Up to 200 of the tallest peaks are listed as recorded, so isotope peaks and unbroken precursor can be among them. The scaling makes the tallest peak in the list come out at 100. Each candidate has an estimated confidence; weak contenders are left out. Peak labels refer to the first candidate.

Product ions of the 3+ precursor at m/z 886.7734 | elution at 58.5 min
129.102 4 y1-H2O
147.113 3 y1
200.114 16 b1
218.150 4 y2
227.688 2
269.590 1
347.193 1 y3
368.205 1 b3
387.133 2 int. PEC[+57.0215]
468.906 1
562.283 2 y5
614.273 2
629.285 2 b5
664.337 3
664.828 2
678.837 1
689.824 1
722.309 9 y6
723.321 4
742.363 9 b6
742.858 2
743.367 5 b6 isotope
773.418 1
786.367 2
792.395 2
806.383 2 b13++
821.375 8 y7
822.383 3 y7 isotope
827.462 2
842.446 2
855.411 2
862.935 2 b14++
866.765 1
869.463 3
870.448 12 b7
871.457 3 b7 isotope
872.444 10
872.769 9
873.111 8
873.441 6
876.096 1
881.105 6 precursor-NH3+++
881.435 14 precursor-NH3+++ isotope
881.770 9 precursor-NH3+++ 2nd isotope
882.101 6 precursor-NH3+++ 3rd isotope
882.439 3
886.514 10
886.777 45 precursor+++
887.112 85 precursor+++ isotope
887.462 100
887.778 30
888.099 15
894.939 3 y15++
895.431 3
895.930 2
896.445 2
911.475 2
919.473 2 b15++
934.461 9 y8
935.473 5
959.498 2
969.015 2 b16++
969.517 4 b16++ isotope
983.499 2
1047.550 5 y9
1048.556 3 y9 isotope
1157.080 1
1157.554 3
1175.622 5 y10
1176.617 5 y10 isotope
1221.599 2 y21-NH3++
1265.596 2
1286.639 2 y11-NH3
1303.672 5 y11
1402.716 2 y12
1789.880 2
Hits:
* [+43.0058]-RPAC[+57.0215]TLKPEC[+57.0215]VQQLLVC[+57.0215]SQEAK [0.75]

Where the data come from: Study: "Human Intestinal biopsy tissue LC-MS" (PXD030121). Organism of origin: Homo sapiens. Conditions of this sample: material: colon biopsy tissue; clinical group: severe ulcerative colitis; treatment: none (no infliximab history). Digestion of the proteins employed trypsin. Instrument and fragmentation method: Orbitrap Exploris 480, HCD.